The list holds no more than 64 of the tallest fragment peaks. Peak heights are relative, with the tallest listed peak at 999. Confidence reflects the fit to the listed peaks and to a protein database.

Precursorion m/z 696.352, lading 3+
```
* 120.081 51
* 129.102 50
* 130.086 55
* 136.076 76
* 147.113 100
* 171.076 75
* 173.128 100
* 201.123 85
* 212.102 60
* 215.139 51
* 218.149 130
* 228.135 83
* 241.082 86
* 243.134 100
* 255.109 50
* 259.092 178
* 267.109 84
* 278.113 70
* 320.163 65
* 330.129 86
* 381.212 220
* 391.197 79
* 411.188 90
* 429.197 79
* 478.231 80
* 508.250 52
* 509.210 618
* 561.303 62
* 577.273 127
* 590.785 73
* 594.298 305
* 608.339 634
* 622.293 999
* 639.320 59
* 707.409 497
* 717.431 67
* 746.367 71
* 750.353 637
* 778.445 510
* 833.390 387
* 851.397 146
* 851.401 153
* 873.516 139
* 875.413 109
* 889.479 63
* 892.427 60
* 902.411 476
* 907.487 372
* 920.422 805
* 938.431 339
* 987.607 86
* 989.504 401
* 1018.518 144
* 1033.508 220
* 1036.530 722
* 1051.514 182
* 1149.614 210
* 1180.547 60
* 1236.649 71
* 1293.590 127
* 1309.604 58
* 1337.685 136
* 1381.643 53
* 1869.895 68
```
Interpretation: HEQNIQTSIEEAVLNYAK
Assignment confidence: 99%
Also possible: none found
Molecular formula: C90H143N25O32 | Share of listed intensity explained: 80% | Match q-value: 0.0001 | Protein's organism: Staphylococcus aureus | Precursor neutral mass: 2086.034 Da | Residues whose order the peaks leave open: H1-E2, Q3-N4, L14-N15
Matched peaks: 622.293 b5; 920.422 b8-H2O; 1036.530 y9; 750.353 b6; 608.339 y5; 509.210 b4; 778.445 y7; 707.409 y6; 833.390 b7-H2O; 907.487 y8; 938.431 b8; 594.298 a5; 1033.508 b9-H2O; 381.212 y3; 1149.614 y10; 1051.514 b9; 259.092 internal EE; 851.401 b7; 1018.518 y9-H2O; 1337.685 y12; 218.149 y2; 147.113 y1; 243.134 internal IE; 241.082 internal EE-H2O; 330.129 internal EEA; 201.123 y2-NH3; 267.109 b2; 228.135 internal NI; 478.231 y4-NH3; 391.197 internal LNY; 429.197 internal EEAV; 136.076 imm. Y; 590.785 b10++; 1236.649 y11; 278.113 internal NY; 1869.895 b16; 889.479 y8-H2O; 1309.604 b11; 130.086 y1-NH3; 215.139 internal IE-CO; 129.102 y1-H2O; 255.109 b4++

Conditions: Sample species: Staphylococcus aureus. Sample conditions: extract: insoluble protein fraction, trypsin digest. Protease for the digest: trypsin. The data come from Q Exactive.